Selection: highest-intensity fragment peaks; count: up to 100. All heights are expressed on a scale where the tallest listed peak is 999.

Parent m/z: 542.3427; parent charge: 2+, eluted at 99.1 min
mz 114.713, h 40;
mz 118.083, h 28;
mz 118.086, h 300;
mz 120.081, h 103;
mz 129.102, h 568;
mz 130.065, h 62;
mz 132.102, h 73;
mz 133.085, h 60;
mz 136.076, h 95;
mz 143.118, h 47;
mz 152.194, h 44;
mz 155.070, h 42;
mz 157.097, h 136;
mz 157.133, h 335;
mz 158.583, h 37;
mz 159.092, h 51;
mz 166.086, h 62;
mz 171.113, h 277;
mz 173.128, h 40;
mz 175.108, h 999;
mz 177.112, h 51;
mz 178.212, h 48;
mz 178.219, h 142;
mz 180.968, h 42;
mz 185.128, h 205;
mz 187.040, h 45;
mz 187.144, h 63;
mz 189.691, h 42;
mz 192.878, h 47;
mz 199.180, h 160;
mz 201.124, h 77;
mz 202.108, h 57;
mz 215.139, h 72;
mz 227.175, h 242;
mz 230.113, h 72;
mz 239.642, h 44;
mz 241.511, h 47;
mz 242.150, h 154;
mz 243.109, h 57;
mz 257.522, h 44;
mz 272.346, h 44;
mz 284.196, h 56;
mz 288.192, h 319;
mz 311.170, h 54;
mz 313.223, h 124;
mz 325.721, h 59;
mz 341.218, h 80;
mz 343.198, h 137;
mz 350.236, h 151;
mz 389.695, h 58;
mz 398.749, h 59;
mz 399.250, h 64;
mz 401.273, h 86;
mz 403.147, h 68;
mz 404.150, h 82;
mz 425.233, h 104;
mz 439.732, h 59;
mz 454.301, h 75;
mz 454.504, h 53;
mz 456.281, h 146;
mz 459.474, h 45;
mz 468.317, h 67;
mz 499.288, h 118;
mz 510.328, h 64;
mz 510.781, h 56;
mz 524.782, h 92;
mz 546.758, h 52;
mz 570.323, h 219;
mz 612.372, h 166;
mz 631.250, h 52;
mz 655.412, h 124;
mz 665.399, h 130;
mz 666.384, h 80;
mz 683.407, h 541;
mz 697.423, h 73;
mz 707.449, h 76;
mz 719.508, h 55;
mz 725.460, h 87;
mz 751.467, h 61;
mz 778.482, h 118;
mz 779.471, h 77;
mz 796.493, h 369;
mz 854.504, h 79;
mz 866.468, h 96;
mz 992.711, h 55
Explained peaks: 118.086 y1 +V, 175.108 y2 +G, 288.192 y3 +L, 401.273 y4 +L, 185.128 b2 +AL, 242.150 b3 +G, 341.218 b4 +V, 570.323 b6 +TQ, 683.407 b7 +I, 796.493 b8 +L, 157.097 y2-H2O, 725.460 y7-H2O, 665.399 b7-H2O, 666.384 b7-NH3, 778.482 b8-H2O, 779.471 b8-NH3, 157.133 a2, 313.223 a4, 655.412 a7, 143.118 internal-LG-CO, 171.113 internal-LG, 173.128 internal-VT-CO, 199.180 internal-IL-CO, 201.124 internal-VT, 227.175 internal-IL, 230.113 internal-TQ, 284.196 internal-LLG, 343.198 internal-TQI, 456.281 internal-TQIL, 468.317 internal-QILL
Possible peptides:
1. ALGVTQILLGV (confidence 99%)
Elemental formula: C50H90N12O14
Theoretical neutral mass: 1082.6699 Da
Mass error: +0.8 ppm
Share of listed intensity explained: 58%
Protein: Transmembrane protein 176B (TMEM176B, Q3YBM2)
Residues: 66-76
Protein's organism: Homo sapiens
Residues the ladder does not order: A1-L2, T5-Q6

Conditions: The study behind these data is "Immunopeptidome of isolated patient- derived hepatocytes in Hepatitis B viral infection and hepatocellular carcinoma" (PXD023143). Taxon: Homo sapiens. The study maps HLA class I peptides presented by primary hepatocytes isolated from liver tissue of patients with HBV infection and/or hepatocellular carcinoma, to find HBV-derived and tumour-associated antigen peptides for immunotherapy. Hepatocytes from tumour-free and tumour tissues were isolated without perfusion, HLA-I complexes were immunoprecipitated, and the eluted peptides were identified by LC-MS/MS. Sample conditions: extract: HLA-I bound peptides (immunoprecipitation). Enzyme field: none; sample not digested. The measurements used Orbitrap Fusion Lumos as the mass spectrometer and HCD for fragmentation.